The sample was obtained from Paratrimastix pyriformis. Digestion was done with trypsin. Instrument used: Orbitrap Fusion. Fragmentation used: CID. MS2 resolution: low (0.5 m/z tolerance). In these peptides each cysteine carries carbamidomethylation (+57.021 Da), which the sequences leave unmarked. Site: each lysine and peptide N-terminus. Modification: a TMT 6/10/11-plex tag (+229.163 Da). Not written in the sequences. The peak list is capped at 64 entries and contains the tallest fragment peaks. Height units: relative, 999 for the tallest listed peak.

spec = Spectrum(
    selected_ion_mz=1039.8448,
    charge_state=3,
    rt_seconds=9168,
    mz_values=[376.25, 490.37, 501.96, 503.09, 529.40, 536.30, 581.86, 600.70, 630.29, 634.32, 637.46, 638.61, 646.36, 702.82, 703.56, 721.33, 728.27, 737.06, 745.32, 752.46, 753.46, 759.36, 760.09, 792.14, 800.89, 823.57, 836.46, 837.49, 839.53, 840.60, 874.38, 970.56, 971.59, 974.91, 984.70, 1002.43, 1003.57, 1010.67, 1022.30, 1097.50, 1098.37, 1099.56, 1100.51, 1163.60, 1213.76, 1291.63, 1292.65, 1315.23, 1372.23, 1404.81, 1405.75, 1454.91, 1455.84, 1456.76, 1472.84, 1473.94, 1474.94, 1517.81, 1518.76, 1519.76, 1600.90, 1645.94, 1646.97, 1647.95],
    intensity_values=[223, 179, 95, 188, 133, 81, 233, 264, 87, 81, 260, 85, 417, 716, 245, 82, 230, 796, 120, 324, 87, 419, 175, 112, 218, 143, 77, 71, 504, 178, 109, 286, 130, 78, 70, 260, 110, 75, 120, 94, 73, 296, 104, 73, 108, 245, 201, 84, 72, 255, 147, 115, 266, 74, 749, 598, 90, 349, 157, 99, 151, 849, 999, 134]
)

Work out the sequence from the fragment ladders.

Precursor record: m/z 1039.8448 | charge 3+ | neutral mass 3116.513 Da.

The y-ion series, read from the C-terminus, with a start of 19.018 (water plus a proton):
y1 376.25: +357.23 = K(+229.16)
y2 490.37: +114.12 = N
y3 637.46: +147.09 = F
y4 752.46: +115.00 = D
y5 839.53: +87.07 = S
y6 970.56: +131.03 = M
y7 1099.56: +129.00 = E
y? 1472.84: +373.28 = residues not identified by this step
y? 1600.90: +128.06 = Q
From the last y ion to the whole peptide (MH+): 1516.62 = residues not identified by this step

b series, read from the N-terminus, beginning at a proton (1.007):
b? 529.40: +528.39 = a gap that could be L/I + W, after taking off the terminal +229.16
b? 630.29: +100.89 = T
b? 745.32: +115.03 = D
b? 874.38: +129.06 = E
b? 1002.43: +128.05 = Q
b? 1291.63: +289.20 = a gap that could be C(+57.02) + E
b? 1404.81: +113.18 = L/I
b? 1517.81: +113.00 = L/I
b? 1645.94: +128.13 = Q

What the steps support is (528.39 Da)TDEQ(289.20 Da)LLQ(373.28 Da)EMSDFNK; they leave the rest open. L stands for leucine or isoleucine, which have the same mass.

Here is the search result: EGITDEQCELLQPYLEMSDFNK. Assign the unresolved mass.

528.39: [TMT6plex]-EGI, 528.311 by calculation
289.20: C[Carbamidomethyl]E, 289.073 by calculation
373.28: PYL, 373.200 by calculation
Whole peptide: calculated 3116.509 Da, measured 3116.513.

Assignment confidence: very strong, 99%
Fragment matches: y1 = 376.25; y2 = 490.37; b7++ = 501.96; b3 = 529.40; b4 = 630.29; y3 = 637.46; y3 isotope = 638.61; b9++ = 646.36; b10++ = 702.82; y10++ = 737.06; b5 = 745.32; y4 = 752.46; y4 isotope = 753.46; b11++ = 759.36; y11-H2O++ = 792.14; y11++ = 800.89; b12++ = 823.57; y5 = 839.53; y5 isotope = 840.60; b6 = 874.38; y6 = 970.56; y6 isotope = 971.59; b7-H2O = 984.70; b7 = 1002.43; b7 isotope = 1003.57; y7 = 1099.56; y7 isotope = 1100.51; b9 = 1291.63; b9 isotope = 1292.65; b10 = 1404.81; b10 isotope = 1405.75; y10-NH3 = 1455.84; y10-NH3 isotope = 1456.76; y10 = 1472.84; y10 isotope = 1473.94; b11 = 1517.81; b11 isotope = 1518.76; y11 = 1600.90; b12 = 1645.94; b12 isotope = 1646.97